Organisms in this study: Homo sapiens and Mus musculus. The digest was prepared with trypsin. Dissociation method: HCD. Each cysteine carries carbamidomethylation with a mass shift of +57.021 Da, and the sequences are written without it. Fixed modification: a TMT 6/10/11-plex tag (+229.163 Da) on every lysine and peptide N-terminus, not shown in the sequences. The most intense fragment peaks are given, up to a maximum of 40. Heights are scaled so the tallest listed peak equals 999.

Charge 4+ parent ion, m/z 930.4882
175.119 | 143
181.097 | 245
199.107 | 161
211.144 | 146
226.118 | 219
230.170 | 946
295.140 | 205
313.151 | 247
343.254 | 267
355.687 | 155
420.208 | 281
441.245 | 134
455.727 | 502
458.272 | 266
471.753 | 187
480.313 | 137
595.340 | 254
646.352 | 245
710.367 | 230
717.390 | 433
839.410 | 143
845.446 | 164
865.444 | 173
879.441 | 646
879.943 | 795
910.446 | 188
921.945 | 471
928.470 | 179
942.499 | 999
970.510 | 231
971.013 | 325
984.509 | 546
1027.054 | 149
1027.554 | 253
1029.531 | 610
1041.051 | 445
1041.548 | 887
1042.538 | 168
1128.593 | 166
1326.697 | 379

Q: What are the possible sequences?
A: LHDDEAMETEKPLLPSQPTVSPQASTPVSR, probability 99%

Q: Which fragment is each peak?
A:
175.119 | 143 y1
181.097 | 245 PT-H2O internal
199.107 | 161 PT internal
211.144 | 146 PL internal
226.118 | 219 QP internal
230.170 | 946 intact tag
295.140 | 205 PSQ-H2O internal
313.151 | 247 PSQ internal
343.254 | 267 b1
355.687 | 155 b4^2
420.208 | 281 b5^2
441.245 | 134 y4-NH3
455.727 | 502 b6^2
458.272 | 266 y4
471.753 | 187 y9^2
480.313 | 137 b2
595.340 | 254 b3
646.352 | 245 y6
710.367 | 230 b4
717.390 | 433 y7
839.410 | 143 b5
845.446 | 164 y8
865.444 | 173 ?
879.441 | 646 b11^2
879.943 | 795 b11^2 iso1
910.446 | 188 b6
921.945 | 471 ?
928.470 | 179 ?
942.499 | 999 y9
970.510 | 231 ?
971.013 | 325 ?
984.509 | 546 b13^2
1027.054 | 149 ?
1027.554 | 253 ?
1029.531 | 610 y10
1041.051 | 445 b14^2
1041.548 | 887 b14^2 iso1
1042.538 | 168 ?
1128.593 | 166 y11
1326.697 | 379 y13

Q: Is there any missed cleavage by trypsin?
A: No missed cleavages.

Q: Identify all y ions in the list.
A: y1, y4, y6, y7, y8, y9, y10, y11 and y13.

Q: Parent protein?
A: Uncharacterized protein (Trp53bp1, Q3UG49, Mus musculus), residues 408 to 437.